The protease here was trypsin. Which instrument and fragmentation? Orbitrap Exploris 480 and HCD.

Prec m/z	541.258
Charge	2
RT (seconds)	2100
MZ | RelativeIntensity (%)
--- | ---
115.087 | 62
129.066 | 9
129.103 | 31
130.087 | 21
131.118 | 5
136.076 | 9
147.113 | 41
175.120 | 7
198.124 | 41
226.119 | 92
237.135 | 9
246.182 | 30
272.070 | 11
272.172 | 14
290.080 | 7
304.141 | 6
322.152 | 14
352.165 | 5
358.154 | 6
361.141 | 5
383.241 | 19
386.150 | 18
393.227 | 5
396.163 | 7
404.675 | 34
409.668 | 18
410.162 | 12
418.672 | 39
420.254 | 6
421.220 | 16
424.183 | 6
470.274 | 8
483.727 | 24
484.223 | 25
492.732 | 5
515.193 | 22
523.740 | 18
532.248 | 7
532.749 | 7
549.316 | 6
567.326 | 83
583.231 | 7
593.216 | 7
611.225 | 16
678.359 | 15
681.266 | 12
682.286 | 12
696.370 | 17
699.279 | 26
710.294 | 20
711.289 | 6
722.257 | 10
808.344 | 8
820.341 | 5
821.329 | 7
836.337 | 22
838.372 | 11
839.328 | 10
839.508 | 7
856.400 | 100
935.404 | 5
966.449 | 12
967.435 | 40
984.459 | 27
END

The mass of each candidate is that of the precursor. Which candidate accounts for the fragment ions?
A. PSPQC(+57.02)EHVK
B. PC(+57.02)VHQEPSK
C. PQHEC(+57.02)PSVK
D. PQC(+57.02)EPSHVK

D (PQC(+57.02)EPSHVK).

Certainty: firm
Fragment annotation:
- 147.113: y1
- 246.182: y2
- 383.241: y3
- 470.274: y4
- 567.326: y5
- 696.370: y6
- 856.400: y7
- 984.459: y8
- 492.732: y8++
- 226.119: b2
- 386.150: b3
- 515.193: b4
- 699.279: b6
- 836.337: b7
- 418.672: b7++
- 935.404: b8
- 129.103: y1-H2O
- 130.087: y1-NH3
- 549.316: y5-H2O
- 678.359: y6-H2O
- 966.449: y8-H2O
- 967.435: y8-NH3
- 483.727: y8-H2O++
- 484.223: y8-NH3++
- 681.266: b6-H2O
- 409.668: b7-H2O++
- 410.162: b7-NH3++
- 198.124: a2
- 358.154: a3
- 808.344: a7
- 532.749: p-NH3++
- 237.135: int(HV)
- 272.070: int(C(+57.02)E-H2O)
- 290.080: int(C(+57.02)E)
- 304.141: int(PSH-H2O)
- 322.152: int(PSH)
- 421.220: int(PSHV)